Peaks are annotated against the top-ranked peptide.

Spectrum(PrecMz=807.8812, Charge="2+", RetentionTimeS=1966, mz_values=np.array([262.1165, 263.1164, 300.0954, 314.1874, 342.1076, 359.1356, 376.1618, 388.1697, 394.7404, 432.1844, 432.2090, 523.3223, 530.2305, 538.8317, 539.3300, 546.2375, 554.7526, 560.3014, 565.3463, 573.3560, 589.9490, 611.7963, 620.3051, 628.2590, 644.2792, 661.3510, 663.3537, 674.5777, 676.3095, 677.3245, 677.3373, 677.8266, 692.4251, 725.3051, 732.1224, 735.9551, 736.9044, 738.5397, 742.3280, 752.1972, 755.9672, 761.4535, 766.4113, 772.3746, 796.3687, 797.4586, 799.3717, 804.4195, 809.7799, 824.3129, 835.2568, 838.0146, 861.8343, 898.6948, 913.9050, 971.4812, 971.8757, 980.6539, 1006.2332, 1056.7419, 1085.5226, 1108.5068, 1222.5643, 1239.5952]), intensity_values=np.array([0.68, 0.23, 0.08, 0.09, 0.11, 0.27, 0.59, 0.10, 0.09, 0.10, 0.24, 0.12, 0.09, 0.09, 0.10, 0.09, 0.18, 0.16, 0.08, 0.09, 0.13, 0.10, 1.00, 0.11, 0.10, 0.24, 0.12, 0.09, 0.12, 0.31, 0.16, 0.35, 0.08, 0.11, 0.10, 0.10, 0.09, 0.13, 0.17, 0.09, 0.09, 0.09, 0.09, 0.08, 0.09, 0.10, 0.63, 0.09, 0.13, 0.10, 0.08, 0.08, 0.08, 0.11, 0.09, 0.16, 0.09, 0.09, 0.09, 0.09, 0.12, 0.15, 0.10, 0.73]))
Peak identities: [(432.2090, "y5"), (560.3014, "y6"), (661.3510, "y7"), (971.4812, "y9"), (1085.5226, "y10"), (1239.5952, "y12"), (620.3051, "y12^2+"), (677.3245, "y13^2+"), (262.1165, "b2"), (376.1618, "b3"), (530.2305, "b5"), (644.2792, "b6"), (742.3280, "b14^2+"), (359.1356, "b3-NH3"), (1222.5643, "b11-H2O"), (676.3095, "b13-NH3^2+"), (799.3717, "precursor-NH3^2+"), (432.1844, "internal PGNY"), (677.8266, "y13^2+ isotope")]
Assignment: NFNPGNYFTKGGADL
Estimated probability: 99%
Runners-up: none close
Mods: none | Theoretical neutral mass: 1613.7474 Da | Share of listed intensity explained: 57% | Source protein: Semenoclotin (Q62216) | Residues: 354-368 | Stretches of unproven order: N1-F2, P4-G5, Y7-F8, G11-D14

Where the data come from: The sample is from Mus musculus. Prep note: protease digestion skipped. Tandem mass spectra were obtained on timsTOF HT.